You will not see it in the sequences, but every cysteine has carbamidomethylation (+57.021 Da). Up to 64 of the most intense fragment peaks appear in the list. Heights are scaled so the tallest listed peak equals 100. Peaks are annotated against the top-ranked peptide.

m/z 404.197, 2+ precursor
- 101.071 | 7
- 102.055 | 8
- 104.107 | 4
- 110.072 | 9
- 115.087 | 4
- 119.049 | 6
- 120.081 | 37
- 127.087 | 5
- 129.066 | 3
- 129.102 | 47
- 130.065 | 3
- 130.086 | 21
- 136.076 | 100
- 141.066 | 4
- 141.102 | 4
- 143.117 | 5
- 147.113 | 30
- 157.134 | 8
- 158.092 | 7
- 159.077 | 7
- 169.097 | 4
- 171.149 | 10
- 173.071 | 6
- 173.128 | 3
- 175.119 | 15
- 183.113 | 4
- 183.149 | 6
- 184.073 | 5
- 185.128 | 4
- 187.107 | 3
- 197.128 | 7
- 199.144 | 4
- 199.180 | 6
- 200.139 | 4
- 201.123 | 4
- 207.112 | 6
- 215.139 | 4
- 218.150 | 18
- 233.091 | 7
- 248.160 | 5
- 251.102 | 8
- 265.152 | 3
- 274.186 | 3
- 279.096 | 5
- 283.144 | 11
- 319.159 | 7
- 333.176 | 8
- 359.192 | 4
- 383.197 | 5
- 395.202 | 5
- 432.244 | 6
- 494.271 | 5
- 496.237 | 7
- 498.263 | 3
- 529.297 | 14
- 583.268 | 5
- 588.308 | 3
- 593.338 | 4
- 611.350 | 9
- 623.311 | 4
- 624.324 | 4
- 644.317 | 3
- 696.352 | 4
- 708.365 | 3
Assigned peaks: 147.113 is y_1, 319.159 is y_3, 432.244 is y_4, 529.297 is y_5, 265.152 is y_5++, 644.317 is y_6, 279.096 is b_2, 129.102 is y_1-H2O, 130.086 is y_1-NH3, 251.102 is a_2, 136.076 is imm Y
Putative peptide: YDPLGDK
Match confidence: 0.98
Formula: C36H54N8O13; Calculated monoisotopic mass: 806.3810 Da; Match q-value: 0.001; Organism: Chlorella vulgaris; Residues whose order the peaks leave open: G5-D6

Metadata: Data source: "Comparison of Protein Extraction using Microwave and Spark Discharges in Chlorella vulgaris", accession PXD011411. organism=Chlorella vulgaris. The protease used was trypsin. Fragmentation was carried out by HCD, with Q Exactive as the instrument.